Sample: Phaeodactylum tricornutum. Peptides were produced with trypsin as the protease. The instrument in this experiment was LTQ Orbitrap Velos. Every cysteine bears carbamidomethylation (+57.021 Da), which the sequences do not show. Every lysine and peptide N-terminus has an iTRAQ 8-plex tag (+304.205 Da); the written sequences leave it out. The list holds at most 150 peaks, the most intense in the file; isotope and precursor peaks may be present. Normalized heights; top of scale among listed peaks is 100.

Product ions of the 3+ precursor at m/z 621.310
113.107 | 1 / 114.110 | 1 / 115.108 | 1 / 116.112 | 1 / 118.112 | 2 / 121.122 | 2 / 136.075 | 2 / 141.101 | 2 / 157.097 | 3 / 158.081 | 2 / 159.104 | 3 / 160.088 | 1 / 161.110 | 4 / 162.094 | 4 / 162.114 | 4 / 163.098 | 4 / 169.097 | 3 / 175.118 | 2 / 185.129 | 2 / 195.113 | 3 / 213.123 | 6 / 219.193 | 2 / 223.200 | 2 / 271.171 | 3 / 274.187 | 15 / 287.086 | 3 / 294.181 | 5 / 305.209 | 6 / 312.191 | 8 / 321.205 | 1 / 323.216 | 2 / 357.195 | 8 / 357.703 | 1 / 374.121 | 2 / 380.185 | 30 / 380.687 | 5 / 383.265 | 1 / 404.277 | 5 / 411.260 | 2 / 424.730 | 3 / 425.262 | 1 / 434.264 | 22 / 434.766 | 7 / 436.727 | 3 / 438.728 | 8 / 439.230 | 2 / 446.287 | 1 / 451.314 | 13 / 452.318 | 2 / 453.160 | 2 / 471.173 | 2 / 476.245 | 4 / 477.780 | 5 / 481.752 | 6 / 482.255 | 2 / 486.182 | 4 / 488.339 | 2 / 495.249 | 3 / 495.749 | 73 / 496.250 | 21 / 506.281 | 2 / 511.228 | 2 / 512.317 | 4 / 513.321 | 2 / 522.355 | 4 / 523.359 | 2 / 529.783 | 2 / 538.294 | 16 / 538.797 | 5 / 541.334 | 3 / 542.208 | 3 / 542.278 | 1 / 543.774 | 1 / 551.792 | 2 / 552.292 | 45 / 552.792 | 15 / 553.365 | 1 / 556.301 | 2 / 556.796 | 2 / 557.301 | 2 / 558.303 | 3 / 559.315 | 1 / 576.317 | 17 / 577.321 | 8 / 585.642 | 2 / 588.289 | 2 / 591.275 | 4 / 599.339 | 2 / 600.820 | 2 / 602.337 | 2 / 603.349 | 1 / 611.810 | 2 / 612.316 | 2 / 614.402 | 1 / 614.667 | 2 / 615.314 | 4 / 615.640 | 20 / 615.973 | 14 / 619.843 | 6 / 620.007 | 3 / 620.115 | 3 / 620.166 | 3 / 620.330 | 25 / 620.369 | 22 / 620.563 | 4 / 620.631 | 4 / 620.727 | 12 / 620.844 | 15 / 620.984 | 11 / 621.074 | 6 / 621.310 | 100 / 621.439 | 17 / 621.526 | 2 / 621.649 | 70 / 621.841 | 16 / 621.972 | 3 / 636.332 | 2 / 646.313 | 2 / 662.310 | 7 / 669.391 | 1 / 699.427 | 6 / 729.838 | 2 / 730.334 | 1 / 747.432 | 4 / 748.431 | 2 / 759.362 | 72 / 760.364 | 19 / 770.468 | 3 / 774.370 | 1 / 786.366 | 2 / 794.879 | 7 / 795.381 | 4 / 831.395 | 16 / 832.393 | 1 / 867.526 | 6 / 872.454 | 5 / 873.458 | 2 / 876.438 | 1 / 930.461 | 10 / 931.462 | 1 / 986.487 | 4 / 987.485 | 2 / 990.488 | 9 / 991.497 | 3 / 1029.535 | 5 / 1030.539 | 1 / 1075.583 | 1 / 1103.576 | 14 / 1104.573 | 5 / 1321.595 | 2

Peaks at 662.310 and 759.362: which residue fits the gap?
The gap equals 97.052 and corresponds to proline (P), which has a residue mass of 97.053.

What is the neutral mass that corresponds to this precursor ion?
It comes to 1860.908 Da, via (m/z − 1.00728) × 3.

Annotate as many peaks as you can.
[(175.118, "y1"), (274.187, "y2"), (195.113, "y3^2"), (476.245, "y4"), (591.275, "y5"), (662.310, "y6"), (759.362, "y7"), (380.185, "y7^2"), (872.454, "y8"), (436.727, "y8^2"), (986.487, "y9"), (1321.595, "y12"), (729.838, "y13^2"), (404.277, "b1"), (541.334, "b2"), (271.171, "b2^2"), (357.195, "b4^2"), (876.438, "b5"), (438.728, "b5^2"), (990.488, "b6"), (495.749, "b6^2"), (1103.576, "b7"), (552.292, "b7^2"), (600.820, "b8^2"), (636.332, "b9^2"), (794.879, "b12^2"), (543.774, "b7-NH3^2"), (786.366, "b12-NH3^2"), (1075.583, "a7"), (615.314, "parent-H2O^3"), (615.640, "parent-NH3^3"), (931.462, "parent^2"), (141.101, "PA-CO internal"), (169.097, "PA internal"), (486.182, "PADSD internal"), (136.075, "immonium Y"), (305.209, "whole tag"), (113.107, "reporter"), (114.110, "reporter"), (115.108, "reporter"), (116.112, "reporter"), (118.112, "reporter"), (121.122, "reporter"), (380.687, "y7^2 iso1"), (439.230, "b5^2 iso1"), (496.250, "b6^2 iso1"), (552.792, "b7^2 iso1"), (615.973, "parent-NH3^3 iso1"), (730.334, "y13^2 iso1"), (760.364, "y7 iso1"), (795.381, "b12^2 iso1"), (873.458, "y8 iso1"), (987.485, "y9 iso1"), (991.497, "b6 iso1"), (1104.573, "b7 iso1")]

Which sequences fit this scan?
VHGDYNLPADSDVR 90%